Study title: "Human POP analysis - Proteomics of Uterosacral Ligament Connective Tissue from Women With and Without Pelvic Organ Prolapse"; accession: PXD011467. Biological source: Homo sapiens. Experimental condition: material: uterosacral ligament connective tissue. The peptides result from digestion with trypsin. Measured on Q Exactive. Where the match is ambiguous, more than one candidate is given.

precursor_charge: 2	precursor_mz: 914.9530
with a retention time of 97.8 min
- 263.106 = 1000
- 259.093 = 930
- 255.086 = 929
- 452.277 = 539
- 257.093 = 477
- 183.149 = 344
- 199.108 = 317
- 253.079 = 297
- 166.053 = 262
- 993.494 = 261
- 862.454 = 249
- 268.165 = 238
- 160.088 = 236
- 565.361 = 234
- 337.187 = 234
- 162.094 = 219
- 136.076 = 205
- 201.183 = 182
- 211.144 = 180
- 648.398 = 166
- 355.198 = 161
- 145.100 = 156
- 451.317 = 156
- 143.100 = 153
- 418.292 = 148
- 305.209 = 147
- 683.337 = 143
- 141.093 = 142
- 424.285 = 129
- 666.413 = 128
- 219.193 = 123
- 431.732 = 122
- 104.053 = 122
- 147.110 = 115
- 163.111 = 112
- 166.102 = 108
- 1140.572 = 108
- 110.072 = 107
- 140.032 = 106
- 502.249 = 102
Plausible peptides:
#1 [iTRAQ8plex]-GTEAAGAMFLEAIPM[Oxidation] (0.60)
#2 anything else (0.40)
Neutral mass: 1827.891 Da
Annotation: 104.053 = Imm-M, 166.053 = y1, 199.108 = y2-64, 263.106 = y2, 862.454 = b7, 993.494 = b8, 1140.572 = b9